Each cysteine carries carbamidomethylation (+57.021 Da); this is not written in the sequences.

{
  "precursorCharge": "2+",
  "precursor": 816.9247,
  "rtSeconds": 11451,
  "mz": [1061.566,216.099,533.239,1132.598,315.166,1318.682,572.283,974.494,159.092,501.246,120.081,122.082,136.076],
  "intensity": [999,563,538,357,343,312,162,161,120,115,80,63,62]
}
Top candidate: TNVWAPIDVDAYIR
Assignment confidence: very likely, 90%
Elemental formula: C75H113N19O22
Calculated mass: 1631.8308 Da
Bonds covered: 4 of 13
Protein match: CobW C-terminal domain-containing protein (THAPSDRAFT_3054, B8BW41)
Position in protein: 375-388
Order not shown by the fragments: T1-N2, P6-R14
Annotated peaks:
1061.566 y9
1132.598 y10
1318.682 y11
216.099 b2
315.166 b3
501.246 b4
572.283 b5
136.076 Y immonium
159.092 W immonium

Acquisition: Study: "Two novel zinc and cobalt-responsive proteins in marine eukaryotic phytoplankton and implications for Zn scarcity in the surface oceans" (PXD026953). The proteins were cleaved with trypsin. The mass spectrometer used for acquisition was Q Exactive.